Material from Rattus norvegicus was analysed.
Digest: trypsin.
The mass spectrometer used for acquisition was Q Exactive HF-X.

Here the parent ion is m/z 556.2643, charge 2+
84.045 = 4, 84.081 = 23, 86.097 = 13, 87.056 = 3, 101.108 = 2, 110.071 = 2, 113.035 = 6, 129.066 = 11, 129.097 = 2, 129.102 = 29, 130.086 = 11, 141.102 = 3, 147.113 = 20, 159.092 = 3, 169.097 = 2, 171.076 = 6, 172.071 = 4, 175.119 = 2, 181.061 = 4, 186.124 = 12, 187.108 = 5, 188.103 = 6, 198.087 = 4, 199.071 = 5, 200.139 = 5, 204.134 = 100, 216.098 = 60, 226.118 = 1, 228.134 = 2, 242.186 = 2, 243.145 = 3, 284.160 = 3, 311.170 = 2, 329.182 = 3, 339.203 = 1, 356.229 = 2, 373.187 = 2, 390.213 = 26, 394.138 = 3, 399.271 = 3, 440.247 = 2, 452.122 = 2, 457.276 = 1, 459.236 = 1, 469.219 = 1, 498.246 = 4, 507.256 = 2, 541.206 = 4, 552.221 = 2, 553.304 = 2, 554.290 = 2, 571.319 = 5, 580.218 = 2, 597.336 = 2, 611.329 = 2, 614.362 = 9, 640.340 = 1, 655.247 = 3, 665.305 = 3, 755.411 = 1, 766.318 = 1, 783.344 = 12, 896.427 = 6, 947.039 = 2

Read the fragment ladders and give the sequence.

The 2+ precursor at m/z 556.2643 corresponds to a neutral mass of 1110.514 Da.

The y series goes from the C-terminus, and its starting value is water plus a proton (19.018):
y1 147.113: +128.095 = K
y2 204.134: +57.021 = G
y3 390.213: +186.079 = W
y4 541.206: +150.993 = C(+47.98)
y5 655.247: +114.041 = N
y6 783.344: +128.097 = K
y7 896.427: +113.083 = L/I
Gap from the last y ion to MH+: 215.09 = possibly N + T, or Q + S (order not shown)

The b ladder begins at 1.007 (a proton) and is read from the N-terminus:
b2 216.098: +215.091 = possibly N + T, or Q + S (order not shown)
b3 329.182: +113.084 = L/I
b4 457.276: +128.094 = K
b5 571.319: +114.043 = N

Reading, N- to C-terminus: [gap 215.091]LKNC[Trioxidation]WGK (unresolved stretches are given as masses). Any L could be I.

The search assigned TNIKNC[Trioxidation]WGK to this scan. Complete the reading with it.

TN accounts for the 215.091 gap (calc. 215.091).
Peptide mass: 1110.513 Da (calculated).

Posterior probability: 0.90
What each peak is:
- 147.113: y(1)
- 204.134: y(2)
- 390.213: y(3)
- 541.206: y(4)
- 655.247: y(5)
- 783.344: y(6)
- 896.427: y(7)
- 216.098: b(2)
- 329.182: b(3)
- 457.276: b(4)
- 571.319: b(5)
- 129.102: y(1)-H2O
- 130.086: y(1)-NH3
- 186.124: y(2)-H2O
- 187.108: y(2)-NH3
- 373.187: y(3)-NH3
- 766.318: y(6)-NH3
- 198.087: b(2)-H2O
- 199.071: b(2)-NH3
- 311.170: b(3)-H2O
- 440.247: b(4)-NH3
- 553.304: b(5)-H2O
- 554.290: b(5)-NH3
- 188.103: a(2)
- 200.139: int. NI-CO
- 228.134: int. NI
- 242.186: int. IK
- 243.145: int. KN
- 356.229: int. NIK
- 394.138: int. KNC[Trioxidation]
- 452.122: int. NC[Trioxidation]W
- 580.218: int. KNC[Trioxidation]W
- 84.081: immonium K-NH3
- 86.097: immonium L/I
- 87.056: immonium N
- 101.108: immonium K
- 159.092: immonium W